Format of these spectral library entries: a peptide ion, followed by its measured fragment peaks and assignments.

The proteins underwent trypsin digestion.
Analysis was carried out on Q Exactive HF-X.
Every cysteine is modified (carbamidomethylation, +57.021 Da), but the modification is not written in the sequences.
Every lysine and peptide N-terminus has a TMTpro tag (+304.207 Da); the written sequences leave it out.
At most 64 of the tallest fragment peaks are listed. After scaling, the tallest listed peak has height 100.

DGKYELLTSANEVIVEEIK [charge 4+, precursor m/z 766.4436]
136.076 5 imm(Y)
146.367 2
185.165 2 VI-CO internal
201.123 3 EV-CO internal
213.160 3 VI internal
215.139 2 LT internal
226.082 3 NE-H2O internal
229.118 4 EV internal
233.180 3
244.093 4 NE internal
301.912 5
323.226 2
358.160 3 VEE internal
410.107 2
420.241 3 b1
443.718 2
450.318 2
451.321 43 y1
476.619 3
504.297 3
525.334 2
527.306 4
529.195 2
533.307 3
536.819 2 b4++
550.984 2
564.404 19 y2
566.301 2
633.832 2
647.006 2
675.437 2 y3-H2O
677.632 2
692.446 2
693.448 14 y3
756.449 3
804.484 2 y4-H2O
822.490 12 y4
857.579 2
874.465 3
912.157 3
921.558 11 y5
951.532 4
1034.642 2 y6
1201.671 10 b5
1314.756 20 b6
1427.839 35 b7
1502.754 2
1527.885 4
1528.890 16 b8
1595.322 2
1597.911 8 b9-H2O
1615.921 8 b9
1638.201 2
1668.947 20 b10-H2O
1686.955 12 b10
1795.086 2
1801.002 15 b11
1930.042 100 b12
2003.307 2
2028.107 24
2142.200 5 b14
2549.343 7
3050.877 2
3117.852 2
Confidence: secure